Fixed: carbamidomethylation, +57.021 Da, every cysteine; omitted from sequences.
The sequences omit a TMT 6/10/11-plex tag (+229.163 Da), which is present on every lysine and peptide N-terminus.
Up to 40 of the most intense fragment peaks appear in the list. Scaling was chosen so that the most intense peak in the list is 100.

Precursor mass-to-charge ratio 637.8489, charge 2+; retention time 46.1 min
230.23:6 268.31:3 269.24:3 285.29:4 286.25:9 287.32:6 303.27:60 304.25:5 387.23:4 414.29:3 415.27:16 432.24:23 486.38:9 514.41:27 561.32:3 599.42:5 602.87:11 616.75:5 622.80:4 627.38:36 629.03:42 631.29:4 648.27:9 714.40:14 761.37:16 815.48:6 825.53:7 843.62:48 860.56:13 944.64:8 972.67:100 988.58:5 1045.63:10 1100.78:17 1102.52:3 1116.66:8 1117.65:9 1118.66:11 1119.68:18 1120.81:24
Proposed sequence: GQVISEEQR
Match probability: 99%
Alternative assignments: none found
Theoretical neutral mass: 1273.6829 Da; Precursor mass error: +0.3 ppm; Intensity explained: 79%; Bond coverage: 8 of 8; Measured neutral mass: 1273.683 Da; Order not fixed by the main ion series: none
Peaks accounted for:
b7: 972.67
y2: 303.27
b6: 843.62
precursor-H2O++: 629.03
b4: 627.38
b3: 514.41
y3: 432.24
b8: 1100.78
y6: 761.37
b2: 415.27
b5: 714.40
y7: 860.56
a3: 486.38
y5: 648.27
y2-NH3: 286.25
a7: 944.64
b6-H2O: 825.53
a6: 815.48
a4: 599.42
y8: 988.58
y5-NH3: 631.29
a2: 387.23
y2-H2O: 285.29
y4: 561.32
y3-H2O: 414.29

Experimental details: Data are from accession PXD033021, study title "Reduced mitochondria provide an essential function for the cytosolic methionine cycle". Sample species: Paratrimastix pyriformis. Recorded for this sample: material: cells; tmt channels: differential centrifugation subcellular fractions (LOPIT). Proteins were subjected to digestion with trypsin. The fragmentation method was CID, and the measurements were made on Orbitrap Fusion. Fragment masses are of low resolution, good to about 0.5 m/z.